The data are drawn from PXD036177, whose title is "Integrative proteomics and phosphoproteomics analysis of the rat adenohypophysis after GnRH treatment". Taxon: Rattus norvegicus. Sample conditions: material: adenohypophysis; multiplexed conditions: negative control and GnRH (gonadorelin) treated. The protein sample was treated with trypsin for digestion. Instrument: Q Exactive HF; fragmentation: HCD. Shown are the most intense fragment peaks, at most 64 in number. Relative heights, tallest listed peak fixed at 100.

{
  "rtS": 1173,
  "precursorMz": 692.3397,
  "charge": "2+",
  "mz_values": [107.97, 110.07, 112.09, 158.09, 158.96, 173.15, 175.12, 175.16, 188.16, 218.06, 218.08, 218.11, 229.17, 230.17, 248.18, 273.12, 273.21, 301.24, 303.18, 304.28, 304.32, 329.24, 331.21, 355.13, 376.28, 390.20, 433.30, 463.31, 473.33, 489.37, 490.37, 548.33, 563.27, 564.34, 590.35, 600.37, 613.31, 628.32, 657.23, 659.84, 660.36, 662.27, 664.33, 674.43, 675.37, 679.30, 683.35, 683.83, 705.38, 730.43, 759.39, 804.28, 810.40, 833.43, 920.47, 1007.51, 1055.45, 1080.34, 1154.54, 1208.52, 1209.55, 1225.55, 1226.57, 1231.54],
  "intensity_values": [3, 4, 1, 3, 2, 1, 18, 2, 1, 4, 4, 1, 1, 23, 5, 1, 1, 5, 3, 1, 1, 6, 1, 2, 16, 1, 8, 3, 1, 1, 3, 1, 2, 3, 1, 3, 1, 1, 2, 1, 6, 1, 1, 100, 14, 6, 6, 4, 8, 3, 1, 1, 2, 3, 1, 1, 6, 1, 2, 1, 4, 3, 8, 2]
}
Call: (+229.16)-VFNDQSSSDR
P(correct): 99%
Modified residues: a TMT 6/10/11-plex tag on the N-terminus
Chemical formula: C54[13C]4H91N16[15N]O22
Theoretical neutral mass: 1382.6629 Da
Mass error: +1.4 ppm
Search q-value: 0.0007
Protein: ubiquitinyl hydrolase 1 (Otub2, A0A8I6G7I8)
Taxon: Rattus norvegicus
Order taken from the database: F2-N3, S8-D9
Labelled peaks:
- 112.09: immonium R-NH3
- 158.09: y1-NH3
- 175.12: y1
- 230.17: whole tag
- 273.12: y2-NH3
- 301.24: a1
- 329.24: b1
- 590.35: b3
- 662.27: y6-NH3
- 679.30: y6
- 683.35: prec-H2O²⁺
- 683.83: prec-NH3²⁺
- 705.38: b4
- 833.43: b5
- 920.47: b6
- 1007.51: b7
- 1055.45: y9
- 1209.55: b9